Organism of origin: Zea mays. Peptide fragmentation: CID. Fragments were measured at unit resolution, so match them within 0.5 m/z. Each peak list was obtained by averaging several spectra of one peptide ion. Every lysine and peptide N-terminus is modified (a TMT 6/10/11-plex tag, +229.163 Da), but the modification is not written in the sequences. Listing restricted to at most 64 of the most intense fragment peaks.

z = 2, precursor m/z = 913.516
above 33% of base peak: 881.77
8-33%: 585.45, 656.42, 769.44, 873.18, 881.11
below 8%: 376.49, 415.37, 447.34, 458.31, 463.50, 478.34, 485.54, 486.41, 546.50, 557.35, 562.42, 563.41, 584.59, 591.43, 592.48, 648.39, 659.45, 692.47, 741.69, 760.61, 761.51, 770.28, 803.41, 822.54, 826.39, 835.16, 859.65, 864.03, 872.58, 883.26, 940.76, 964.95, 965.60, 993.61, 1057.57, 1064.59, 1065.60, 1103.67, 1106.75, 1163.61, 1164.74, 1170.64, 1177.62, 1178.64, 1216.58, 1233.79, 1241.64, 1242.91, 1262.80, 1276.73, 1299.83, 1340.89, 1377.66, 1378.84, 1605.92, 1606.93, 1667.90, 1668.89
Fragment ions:
* 376.49 = y1
* 1057.57 = y7
* 1170.64 = y8
* 1241.64 = y9
* 415.37 = b2
* 486.41 = b3
* 585.45 = b4
* 656.42 = b5
* 769.44 = b6
* 458.31 = a3
* 770.28 = b6 M+1
Assignment: ANAVAIGNYLM[Oxidation]SK
Conf.: almost certain, 99%
PTMs: oxidation on M11
Calculated monoisotopic mass: 1825.0174 Da
Matched intensity: 19%
Order not fixed by the main ion series: A1-N2, G7-S12